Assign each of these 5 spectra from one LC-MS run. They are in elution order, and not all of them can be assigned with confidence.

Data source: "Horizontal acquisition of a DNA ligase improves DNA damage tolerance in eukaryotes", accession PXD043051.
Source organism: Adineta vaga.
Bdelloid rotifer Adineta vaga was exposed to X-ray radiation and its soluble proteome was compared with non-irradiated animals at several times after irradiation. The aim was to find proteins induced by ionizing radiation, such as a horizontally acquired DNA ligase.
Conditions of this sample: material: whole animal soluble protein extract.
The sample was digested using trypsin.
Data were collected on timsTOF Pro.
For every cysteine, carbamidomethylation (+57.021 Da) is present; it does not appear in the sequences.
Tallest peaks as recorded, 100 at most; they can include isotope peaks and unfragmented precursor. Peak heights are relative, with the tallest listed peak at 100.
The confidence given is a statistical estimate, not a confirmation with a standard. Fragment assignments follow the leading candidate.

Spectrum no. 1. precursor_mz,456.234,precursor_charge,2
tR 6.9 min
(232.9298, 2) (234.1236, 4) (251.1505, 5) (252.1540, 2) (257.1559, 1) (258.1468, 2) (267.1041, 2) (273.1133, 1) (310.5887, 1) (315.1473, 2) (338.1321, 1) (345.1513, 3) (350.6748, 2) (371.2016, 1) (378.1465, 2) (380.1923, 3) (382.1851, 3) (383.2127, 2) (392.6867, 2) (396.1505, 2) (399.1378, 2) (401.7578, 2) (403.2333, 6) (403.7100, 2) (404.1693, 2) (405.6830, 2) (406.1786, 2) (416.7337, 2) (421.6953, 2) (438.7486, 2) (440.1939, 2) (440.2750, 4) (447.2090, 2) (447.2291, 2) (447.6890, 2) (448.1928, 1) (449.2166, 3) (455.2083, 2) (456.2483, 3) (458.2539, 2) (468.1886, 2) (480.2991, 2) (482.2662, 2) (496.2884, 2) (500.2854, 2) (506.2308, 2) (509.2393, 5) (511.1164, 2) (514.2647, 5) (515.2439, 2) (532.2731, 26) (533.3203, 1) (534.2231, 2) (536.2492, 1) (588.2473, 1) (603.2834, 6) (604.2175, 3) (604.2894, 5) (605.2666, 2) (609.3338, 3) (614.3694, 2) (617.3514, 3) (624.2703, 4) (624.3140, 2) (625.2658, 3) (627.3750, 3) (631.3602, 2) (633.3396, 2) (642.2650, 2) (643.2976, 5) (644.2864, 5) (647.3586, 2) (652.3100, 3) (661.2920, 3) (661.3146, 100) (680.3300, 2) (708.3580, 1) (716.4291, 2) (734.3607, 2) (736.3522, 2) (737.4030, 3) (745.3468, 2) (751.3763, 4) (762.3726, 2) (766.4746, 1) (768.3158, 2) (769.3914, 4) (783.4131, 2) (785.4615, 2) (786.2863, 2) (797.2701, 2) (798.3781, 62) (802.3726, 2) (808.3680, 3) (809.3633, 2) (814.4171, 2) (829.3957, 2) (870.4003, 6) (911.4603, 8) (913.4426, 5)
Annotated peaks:
  403.2333 y3 +IDR
  532.2731 y4 +E
  661.3146 y5 +E
  798.3781 y6 +H
  251.1505 b2 +IH
  380.1923 b3 +E
  509.2393 b4 +E
  514.2647 y4-18
  515.2439 y4-17
  643.2976 y5-18
  644.2864 y5-17
  447.2291 parent-18^2
  911.4603 parent
  396.1505 HEE internal
Peptide: IHEEIDR, very low; or LHEEIDR, very low

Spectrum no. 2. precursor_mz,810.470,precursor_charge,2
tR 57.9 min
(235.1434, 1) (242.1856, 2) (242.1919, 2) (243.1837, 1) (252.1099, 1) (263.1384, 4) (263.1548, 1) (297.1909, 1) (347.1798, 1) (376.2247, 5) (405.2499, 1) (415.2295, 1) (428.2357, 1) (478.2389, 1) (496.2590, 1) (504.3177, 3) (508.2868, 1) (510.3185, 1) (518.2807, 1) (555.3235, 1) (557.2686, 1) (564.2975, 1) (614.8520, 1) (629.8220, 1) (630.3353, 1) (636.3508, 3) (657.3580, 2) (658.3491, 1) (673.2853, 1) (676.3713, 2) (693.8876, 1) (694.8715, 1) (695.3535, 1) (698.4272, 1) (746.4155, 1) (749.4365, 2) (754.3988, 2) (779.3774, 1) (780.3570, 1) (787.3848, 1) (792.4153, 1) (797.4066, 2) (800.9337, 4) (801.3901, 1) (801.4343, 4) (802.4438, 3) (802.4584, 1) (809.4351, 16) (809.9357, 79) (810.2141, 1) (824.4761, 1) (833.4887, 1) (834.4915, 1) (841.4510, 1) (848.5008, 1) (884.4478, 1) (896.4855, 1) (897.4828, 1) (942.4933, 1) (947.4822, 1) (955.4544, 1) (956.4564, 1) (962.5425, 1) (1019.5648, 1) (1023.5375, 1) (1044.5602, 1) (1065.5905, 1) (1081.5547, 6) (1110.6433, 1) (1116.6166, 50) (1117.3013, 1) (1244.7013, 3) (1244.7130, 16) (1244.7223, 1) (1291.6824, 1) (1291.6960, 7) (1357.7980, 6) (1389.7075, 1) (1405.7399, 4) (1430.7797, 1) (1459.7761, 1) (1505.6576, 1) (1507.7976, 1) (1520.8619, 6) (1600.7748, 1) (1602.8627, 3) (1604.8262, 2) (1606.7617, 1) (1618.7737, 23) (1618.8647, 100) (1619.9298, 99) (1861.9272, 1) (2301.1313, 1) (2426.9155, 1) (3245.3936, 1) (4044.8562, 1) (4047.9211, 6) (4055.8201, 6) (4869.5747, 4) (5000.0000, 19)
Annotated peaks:
  508.2868 y4
  636.3508 y5 +Q
  749.4365 y6 +I
  848.5008 y7 +V
  962.5425 y8 +N
  1019.5648 y9 +G
  1116.6166 y10 +P
  1244.7130 y11 +K
  1357.7980 y12 +L
  1520.8619 y13 +Y
  263.1384 b2 +VY
  376.2247 b3 +L
  504.3177 b4 +K
  235.1434 a2
  1619.9298 parent
  405.2499 YLK internal
Peptide: VYLKPGNVIQFVSR, high
Mods: none
Bond coverage: 10 of 13
Order taken from the database: F11-R14

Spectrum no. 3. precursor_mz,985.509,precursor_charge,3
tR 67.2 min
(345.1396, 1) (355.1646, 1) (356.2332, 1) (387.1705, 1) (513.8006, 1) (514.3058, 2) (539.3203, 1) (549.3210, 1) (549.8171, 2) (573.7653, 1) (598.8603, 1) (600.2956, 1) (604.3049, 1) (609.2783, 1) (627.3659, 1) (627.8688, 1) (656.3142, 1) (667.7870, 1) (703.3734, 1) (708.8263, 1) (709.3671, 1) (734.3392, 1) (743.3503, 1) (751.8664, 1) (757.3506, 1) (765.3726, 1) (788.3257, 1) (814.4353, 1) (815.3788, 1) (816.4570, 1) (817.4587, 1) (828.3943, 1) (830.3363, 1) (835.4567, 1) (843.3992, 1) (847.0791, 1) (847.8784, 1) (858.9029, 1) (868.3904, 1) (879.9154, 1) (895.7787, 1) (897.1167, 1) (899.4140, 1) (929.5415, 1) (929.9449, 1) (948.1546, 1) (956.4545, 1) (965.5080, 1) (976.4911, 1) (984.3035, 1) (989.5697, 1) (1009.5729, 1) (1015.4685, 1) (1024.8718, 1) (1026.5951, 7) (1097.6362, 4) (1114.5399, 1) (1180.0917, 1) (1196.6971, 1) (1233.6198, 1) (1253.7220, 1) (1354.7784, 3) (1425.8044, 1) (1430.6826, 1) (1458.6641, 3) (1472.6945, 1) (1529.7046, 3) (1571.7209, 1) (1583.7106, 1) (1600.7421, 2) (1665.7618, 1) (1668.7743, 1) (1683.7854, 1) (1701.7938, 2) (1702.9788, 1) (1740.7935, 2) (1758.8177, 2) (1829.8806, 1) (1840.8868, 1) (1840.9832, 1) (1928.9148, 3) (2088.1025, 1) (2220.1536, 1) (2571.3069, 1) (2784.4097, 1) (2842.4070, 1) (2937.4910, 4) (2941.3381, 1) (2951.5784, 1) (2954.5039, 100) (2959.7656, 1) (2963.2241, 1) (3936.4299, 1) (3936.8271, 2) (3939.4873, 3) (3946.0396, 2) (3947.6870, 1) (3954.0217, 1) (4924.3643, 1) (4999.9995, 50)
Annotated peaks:
  1097.6362 y10
  549.3210 y10^2
  1196.6971 y11 +V
  598.8603 y11^2
  1253.7220 y12 +G
  627.3659 y12^2
  1701.7938 b16
  1758.8177 b17 +G
  879.9154 b17^2
  757.3506 b14-18^2
  1683.7854 b16-18
  1740.7935 b17-18
  2954.5039 parent
  627.8688 y12^2 13C
Peptide: KNPM[+15.9949]DQGTTVQVTDAVGVSAGQQRIPLK, low; or KNPM[+15.9949]DQGTTVQVTDAVGVASGQQRIPLK, very low

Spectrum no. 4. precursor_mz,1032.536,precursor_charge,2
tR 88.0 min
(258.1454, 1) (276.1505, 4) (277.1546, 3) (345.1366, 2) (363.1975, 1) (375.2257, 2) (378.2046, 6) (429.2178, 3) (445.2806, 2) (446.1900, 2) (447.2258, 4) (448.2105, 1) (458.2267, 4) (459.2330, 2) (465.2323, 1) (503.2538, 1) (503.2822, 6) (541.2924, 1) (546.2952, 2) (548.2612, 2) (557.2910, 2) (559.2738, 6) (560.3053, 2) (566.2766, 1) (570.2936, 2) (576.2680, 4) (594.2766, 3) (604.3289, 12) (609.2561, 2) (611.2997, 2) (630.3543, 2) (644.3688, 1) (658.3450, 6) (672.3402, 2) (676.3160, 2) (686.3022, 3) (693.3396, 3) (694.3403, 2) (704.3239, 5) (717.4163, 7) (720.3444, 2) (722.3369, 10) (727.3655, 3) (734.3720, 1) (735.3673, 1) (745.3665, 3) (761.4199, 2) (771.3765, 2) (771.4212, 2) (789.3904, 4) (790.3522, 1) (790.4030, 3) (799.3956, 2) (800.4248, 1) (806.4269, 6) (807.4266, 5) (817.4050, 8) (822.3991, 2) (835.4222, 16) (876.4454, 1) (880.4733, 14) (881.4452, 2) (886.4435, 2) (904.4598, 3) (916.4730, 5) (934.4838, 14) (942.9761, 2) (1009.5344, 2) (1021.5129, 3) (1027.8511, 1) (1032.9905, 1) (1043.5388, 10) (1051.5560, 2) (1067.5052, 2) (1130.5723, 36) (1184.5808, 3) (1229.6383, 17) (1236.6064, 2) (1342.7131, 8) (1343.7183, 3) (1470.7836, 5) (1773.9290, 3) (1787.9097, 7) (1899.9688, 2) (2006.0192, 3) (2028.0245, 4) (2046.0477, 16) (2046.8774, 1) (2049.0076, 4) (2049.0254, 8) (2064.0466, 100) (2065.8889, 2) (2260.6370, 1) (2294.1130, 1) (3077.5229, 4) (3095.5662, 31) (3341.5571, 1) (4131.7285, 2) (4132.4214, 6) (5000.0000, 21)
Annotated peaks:
  276.1505 y2 +EK
  722.3369 y6
  835.4222 y7 +I
  934.4838 y8 +V
  1021.5129 y9 +S
  1043.5388 b8
  1130.5723 b9 +S
  1229.6383 b10 +V
  1342.7131 b11 +I
  258.1454 y2-18
  704.3239 y6-18
  817.4050 y7-18
  916.4730 y8-18
  727.3655 y12-18^2
  886.4435 b15-17^2
  1899.9688 b16-18
  2064.0466 parent
  1343.7183 b11 13C
Peptide: HAKQKYWTSVIDPYAEK, low

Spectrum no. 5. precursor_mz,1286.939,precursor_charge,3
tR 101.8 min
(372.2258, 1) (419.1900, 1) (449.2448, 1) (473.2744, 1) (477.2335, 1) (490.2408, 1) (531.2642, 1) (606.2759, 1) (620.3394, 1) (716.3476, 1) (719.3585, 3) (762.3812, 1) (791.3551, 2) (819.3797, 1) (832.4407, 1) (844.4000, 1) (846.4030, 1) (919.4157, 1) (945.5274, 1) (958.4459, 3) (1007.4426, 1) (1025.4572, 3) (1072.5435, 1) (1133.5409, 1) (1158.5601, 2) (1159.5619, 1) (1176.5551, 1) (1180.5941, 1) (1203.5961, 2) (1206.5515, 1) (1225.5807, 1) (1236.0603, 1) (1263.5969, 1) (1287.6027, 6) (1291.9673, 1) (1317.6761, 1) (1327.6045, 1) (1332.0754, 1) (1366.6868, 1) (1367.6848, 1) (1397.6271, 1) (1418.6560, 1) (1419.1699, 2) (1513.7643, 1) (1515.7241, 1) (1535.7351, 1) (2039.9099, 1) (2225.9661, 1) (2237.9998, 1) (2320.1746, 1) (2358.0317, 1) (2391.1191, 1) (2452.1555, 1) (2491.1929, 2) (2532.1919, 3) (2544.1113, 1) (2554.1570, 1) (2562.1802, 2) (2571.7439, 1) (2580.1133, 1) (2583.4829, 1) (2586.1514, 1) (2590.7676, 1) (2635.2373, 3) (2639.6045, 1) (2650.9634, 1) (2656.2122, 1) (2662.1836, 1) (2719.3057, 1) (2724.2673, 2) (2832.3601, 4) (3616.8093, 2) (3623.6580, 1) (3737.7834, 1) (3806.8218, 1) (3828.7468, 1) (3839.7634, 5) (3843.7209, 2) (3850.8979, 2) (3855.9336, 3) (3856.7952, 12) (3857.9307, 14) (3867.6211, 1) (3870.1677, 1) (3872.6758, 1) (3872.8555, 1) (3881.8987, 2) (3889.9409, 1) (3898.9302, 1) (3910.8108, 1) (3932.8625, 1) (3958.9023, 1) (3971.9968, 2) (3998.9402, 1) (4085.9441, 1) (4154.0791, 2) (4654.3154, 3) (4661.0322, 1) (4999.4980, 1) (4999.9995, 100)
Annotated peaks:
  372.2258 y3 +PQK
  473.2744 y4 +T
  620.3394 y5 +F
  1180.5941 y10
  1366.6868 y11 +W
  1513.7643 y12 +F
  2532.1919 y21
  1206.5515 y30^3
  762.3812 b6
  1327.6045 b11
  1158.5601 y19-18^2
  2662.1836 b22-17
  1367.6848 y11 13C
Peptide: QIFLEMGFTEMPTNNYVENSFWNFDALFTPQK, low
Probable second peptide in the scan: YAFATFDRDNNGTIDFTEFMLAIALTQSGDLDER (3+, m/z 1286.60): y3 419.1900, y7 791.3551, y8 919.4157, y10 1133.5409, b19 2225.9661